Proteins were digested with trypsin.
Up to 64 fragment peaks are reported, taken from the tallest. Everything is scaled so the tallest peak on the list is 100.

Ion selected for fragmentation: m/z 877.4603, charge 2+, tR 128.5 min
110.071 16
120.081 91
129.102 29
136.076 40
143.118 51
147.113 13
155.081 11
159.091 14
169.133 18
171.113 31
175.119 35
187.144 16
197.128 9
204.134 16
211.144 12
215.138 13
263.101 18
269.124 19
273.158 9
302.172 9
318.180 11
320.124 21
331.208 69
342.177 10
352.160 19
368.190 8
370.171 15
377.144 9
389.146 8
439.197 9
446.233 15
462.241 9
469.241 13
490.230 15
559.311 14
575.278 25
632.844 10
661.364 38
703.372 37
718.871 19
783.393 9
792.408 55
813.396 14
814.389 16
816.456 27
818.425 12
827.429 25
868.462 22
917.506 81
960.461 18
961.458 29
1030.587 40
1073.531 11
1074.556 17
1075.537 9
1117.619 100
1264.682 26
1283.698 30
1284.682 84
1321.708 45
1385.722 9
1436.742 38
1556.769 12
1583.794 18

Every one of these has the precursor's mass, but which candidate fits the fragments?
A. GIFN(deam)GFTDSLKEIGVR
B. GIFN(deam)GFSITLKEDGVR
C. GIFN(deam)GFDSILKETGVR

B (GIFN(deam)GFSITLKEDGVR). Matched b and y ions: 15 for A, 21 for B and 15 for C.

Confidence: near certain
Annotation: imm. F = 120.081 | a(2) = 143.118 | b(2) = 171.113 | y(1) = 175.119 | int(IT-CO) = 187.144 | int(IT-H2O) = 197.128 | int(IT) = 215.138 | int(FN(deam)) = 263.101 | int(SIT) = 302.172 | b(3) = 318.180 | int(FN(deam)G) = 320.124 | y(3) = 331.208 | y(4) = 446.233 | b(5) = 490.230 | y(10)++ = 559.311 | y(5) = 575.278 | y(11)++ = 632.844 | y(12)++ = 661.364 | y(6) = 703.372 | y(13)++ = 718.871 | y(14)-H2O++ = 783.393 | y(14)++ = 792.408 | y(7) = 816.456 | precursor-H2O++ = 868.462 | y(8) = 917.506 | y(9) = 1030.587 | y(10) = 1117.619 | y(11) = 1264.682 | y(12) = 1321.708 | y(13) = 1436.742 | y(14) = 1583.794